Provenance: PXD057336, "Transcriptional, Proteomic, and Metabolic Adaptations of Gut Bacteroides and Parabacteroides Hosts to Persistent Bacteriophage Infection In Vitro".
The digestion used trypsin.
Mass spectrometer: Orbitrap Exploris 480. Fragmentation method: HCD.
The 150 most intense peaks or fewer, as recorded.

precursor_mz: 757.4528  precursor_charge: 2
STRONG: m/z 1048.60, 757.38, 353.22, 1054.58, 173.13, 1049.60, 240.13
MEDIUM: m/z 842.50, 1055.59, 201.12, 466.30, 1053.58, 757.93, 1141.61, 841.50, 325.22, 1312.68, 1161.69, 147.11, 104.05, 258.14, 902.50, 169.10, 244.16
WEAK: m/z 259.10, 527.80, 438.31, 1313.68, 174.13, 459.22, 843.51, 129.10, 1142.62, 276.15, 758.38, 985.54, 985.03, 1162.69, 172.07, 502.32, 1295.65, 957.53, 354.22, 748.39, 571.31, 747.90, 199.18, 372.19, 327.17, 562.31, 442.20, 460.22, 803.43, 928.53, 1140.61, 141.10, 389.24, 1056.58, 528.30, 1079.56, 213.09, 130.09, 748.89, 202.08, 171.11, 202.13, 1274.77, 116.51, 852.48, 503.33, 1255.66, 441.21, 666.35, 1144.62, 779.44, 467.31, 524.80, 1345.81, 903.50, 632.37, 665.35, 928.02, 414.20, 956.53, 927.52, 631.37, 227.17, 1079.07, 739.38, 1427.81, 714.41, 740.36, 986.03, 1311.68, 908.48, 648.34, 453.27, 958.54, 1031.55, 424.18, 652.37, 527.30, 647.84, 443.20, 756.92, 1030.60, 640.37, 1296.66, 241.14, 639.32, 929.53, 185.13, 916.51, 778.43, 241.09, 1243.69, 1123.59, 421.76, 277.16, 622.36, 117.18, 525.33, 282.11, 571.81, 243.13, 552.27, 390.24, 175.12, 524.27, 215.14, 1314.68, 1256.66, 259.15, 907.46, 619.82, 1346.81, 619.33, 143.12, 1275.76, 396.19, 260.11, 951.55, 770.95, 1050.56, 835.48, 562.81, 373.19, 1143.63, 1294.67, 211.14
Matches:
- PAALIPVSIKDYVK, 99%
Modifications: none
Chemical formula: C72H120N16O19
Calculated monoisotopic mass: 1512.8916 Da
Error: -0.3 ppm
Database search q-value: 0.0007
Source protein: Putative beta-lactamase-inhibitor-like PepSY-like domain-containing protein (DW712_03975, A0A412PG18)
Position in protein: 91-104
Species: Bacteroides intestinalis
Neutral mass: 1512.891 Da
Identified fragments: y1 at 147.11; y4 at 524.27; y5 at 652.37; y7 at 852.48; y8 at 951.55; y9 at 1048.60; y9++ at 524.80; y10 at 1161.69; y11 at 1274.77; y12 at 1345.81; b2 at 169.10; b3 at 240.13; b4 at 353.22; b5 at 466.30; y1-H2O at 129.10; y1-NH3 at 130.09; y9-H2O at 1030.60; a2 at 141.10; a4 at 325.22; a5 at 438.31; b3 M+1 at 241.14; b4 M+1 at 354.22; b5 M+1 at 467.31; y9 M+1 at 1049.60; y10 M+1 at 1162.69; y12 M+1 at 1346.81